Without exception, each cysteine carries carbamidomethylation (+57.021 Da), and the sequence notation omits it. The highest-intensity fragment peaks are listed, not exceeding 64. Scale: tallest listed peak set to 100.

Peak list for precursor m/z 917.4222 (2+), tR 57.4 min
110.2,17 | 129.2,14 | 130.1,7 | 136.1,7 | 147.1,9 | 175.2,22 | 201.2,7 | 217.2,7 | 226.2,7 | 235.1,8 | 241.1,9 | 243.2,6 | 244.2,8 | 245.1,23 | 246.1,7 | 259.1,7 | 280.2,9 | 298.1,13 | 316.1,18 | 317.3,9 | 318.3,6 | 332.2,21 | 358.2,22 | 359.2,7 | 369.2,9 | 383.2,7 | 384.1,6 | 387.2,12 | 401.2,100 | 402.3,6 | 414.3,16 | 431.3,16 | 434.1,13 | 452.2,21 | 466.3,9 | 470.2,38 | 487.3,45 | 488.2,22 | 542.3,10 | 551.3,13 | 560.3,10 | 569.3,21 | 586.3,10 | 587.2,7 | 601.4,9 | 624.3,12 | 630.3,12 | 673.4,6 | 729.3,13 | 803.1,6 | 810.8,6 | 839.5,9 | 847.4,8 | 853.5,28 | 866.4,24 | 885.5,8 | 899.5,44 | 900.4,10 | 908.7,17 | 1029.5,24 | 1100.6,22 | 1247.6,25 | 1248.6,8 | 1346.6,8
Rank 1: [Acetyl]-ESGATVFAYHVNDPER - fairly high
Modified residues: acetylation on the N-terminus
Monoisotopic mass: 1832.8329 Da
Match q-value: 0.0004
Neutral mass: 1832.830 Da
Order taken from the database: E1-S2, N12-D13, P14-E15
Assignments: 175.2 y1, 401.2 y3, 630.3 y5, 729.3 y6, 866.4 y7, 1029.5 y8, 1100.6 y9, 551.3 y9²⁺, 1247.6 y10, 624.3 y10²⁺, 1346.6 y11, 259.1 b2, 316.1 b3, 387.2 b4, 488.2 b5, 383.2 y3-H2O, 241.1 b2-H2O, 298.1 b3-H2O, 369.2 b4-H2O, 470.2 b5-H2O, 569.3 b6-H2O, 908.7 precursor-H2O²⁺, 110.2 imm(H), 136.1 imm(Y), 402.3 y3 13C, 1248.6 y10 13C

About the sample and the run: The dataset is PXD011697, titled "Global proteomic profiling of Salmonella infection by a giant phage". Conditions of this sample: organism: Salmonella enterica serovar Typhimurium; material: cells; medium: M9CA medium with glucose. Enzyme: trypsin. Analysis was carried out on Orbitrap Fusion Lumos. The fragment scans are low resolution (about ±0.5 m/z).